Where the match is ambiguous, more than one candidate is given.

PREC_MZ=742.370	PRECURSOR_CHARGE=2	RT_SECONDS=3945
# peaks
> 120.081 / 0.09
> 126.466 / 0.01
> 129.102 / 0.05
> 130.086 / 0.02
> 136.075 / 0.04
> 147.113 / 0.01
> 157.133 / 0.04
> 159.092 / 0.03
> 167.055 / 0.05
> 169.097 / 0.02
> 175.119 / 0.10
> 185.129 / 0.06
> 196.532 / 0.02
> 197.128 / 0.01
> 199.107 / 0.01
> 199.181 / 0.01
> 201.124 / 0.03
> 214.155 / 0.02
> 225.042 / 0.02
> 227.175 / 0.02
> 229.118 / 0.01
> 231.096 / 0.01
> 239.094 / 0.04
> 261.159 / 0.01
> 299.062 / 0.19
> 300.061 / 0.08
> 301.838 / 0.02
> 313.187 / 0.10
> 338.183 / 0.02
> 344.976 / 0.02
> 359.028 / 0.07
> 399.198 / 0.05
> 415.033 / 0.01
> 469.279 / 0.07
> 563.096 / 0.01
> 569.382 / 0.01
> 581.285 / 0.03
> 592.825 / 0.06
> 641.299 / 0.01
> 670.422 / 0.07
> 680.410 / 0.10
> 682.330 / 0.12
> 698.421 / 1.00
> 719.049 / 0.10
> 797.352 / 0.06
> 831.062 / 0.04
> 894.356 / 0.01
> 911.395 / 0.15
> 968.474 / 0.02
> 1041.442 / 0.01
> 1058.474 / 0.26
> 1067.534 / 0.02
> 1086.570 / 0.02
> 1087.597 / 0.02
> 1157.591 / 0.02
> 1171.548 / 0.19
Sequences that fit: {"LAQLFNDTGWYR": 0.99}
PTMs: none; Molecular formula: C69H98N18O19; Intensity explained: 36%; Bond coverage: 9 of 11; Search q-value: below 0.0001; Protein match: DUF7779 domain-containing protein (SMACR_12808, A0A8S8ZJ90); Taxon: Sordaria macrospora; Precursor neutral mass: 1482.725 Da; Stretches of unproven order: L1-A2, G9-W10
Ions assigned: y1 at 175.12, y2 at 338.18, y4 at 581.29, y5 at 682.33, y6 at 797.35, y7 at 911.40, y8 at 1058.47, y9 at 1171.55, b2 at 185.13, b3 at 313.19, y8-NH3 at 1041.44, y10-H2O²⁺ at 641.30, a2 at 157.13, imm F at 120.08, imm Y at 136.08, imm W at 159.09

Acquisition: Origin (species): Sordaria macrospora. The sample: strain: R19027 (wild type); genotype: wild type; genome: PRJNA391581; material: mycelium; time: 7 days; medium: BMM liquid medium; method: trypsin digestion, pH 8. The enzyme used for digestion was trypsin.